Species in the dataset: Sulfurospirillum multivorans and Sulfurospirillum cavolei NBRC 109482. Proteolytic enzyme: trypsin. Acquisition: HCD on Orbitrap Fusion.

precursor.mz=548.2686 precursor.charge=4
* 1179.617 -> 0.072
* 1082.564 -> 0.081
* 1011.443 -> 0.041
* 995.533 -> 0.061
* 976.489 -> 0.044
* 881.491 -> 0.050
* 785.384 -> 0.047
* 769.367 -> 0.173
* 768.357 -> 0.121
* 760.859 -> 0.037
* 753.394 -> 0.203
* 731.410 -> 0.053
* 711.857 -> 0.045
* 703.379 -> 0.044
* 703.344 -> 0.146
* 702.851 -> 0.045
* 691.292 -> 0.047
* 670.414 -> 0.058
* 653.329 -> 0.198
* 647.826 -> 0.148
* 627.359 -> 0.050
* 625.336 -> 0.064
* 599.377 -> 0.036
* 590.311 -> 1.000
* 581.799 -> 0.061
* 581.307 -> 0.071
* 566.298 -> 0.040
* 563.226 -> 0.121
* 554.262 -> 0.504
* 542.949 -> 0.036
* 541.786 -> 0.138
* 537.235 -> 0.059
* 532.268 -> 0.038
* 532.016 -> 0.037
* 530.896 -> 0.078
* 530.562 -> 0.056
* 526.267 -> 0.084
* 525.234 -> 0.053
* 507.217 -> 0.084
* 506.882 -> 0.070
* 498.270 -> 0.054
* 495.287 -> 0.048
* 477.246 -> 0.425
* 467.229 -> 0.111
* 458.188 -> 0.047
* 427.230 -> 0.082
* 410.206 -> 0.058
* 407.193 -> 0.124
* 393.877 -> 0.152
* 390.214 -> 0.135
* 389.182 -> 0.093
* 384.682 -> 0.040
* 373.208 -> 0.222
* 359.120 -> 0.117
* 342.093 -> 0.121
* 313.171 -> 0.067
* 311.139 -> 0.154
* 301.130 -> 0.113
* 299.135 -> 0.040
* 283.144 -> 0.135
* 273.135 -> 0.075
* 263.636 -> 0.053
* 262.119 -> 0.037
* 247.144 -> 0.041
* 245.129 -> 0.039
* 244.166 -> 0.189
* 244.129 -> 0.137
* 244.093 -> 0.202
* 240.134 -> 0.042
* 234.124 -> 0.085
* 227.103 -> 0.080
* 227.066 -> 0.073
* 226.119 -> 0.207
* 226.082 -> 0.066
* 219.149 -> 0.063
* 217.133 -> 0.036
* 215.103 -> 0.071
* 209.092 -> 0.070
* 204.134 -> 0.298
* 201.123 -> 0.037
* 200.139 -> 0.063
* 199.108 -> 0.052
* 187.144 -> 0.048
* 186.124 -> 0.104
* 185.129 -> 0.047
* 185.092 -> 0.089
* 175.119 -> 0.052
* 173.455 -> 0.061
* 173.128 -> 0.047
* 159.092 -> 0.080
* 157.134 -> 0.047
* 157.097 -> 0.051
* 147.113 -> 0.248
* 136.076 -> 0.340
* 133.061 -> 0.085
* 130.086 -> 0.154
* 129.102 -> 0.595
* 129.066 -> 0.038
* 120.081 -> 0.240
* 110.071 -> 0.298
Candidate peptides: {"DKYFVDQDPSNKYISWGK": 0.99}
Mods: none; Molecular formula: C101H144N24O31; Mass error: +1.1 ppm; Matched intensity: 72%; Bond coverage: 15 of 17; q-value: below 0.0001; Source protein: Phosphoenolpyruvate carboxykinase (ATP) (pckA, A0AA86AKD5); Location: 59-76; Taxon: Sulfurospirillum multivorans; Precursor neutral mass: 2189.045 Da
Labelled peaks: imm. F at 120.081, y1-H2O at 129.102, y1-NH3 at 130.086, imm. Y at 136.076, y1 at 147.113, int PS-CO at 157.097, imm. W at 159.092, int IS-CO at 173.128, int PS at 185.092, y2-H2O at 186.124, int IS at 201.123, y2 at 204.134, int VD at 215.103, int FV-CO at 219.149, b2-H2O at 226.119, b2-NH3 at 227.103, int DQ at 244.093, b2 at 244.129, int FV at 247.144, int YF-CO at 283.144, int PSN at 299.135, int YF at 311.139, int DQD at 359.120, b6 2+ at 384.682, b3-H2O at 389.182, y3 at 390.214, y10 3+ at 393.877, b3 at 407.193, int YFV at 410.206, int PSNK at 427.230, int VDQD at 458.188, y4 at 477.246, y8 2+ at 498.270, int YFVD at 525.234, a4 at 526.267, b4-NH3 at 537.235, y9 2+ at 541.786, b4 at 554.262, y10-H2O 2+ at 581.307, y10-NH3 2+ at 581.799, y10 2+ at 590.311, a5 at 625.336, y11 2+ at 647.826, b5 at 653.329, y12-H2O 2+ at 702.851, y12-NH3 2+ at 703.344, int PSNKYI at 703.379, y12 2+ at 711.857, y6 at 753.394, y13-NH3 2+ at 760.859, b6 at 768.357, y13 2+ at 769.367, y7 at 881.491, y8 at 995.533, b8 at 1011.443, y9 at 1082.564, y10 at 1179.617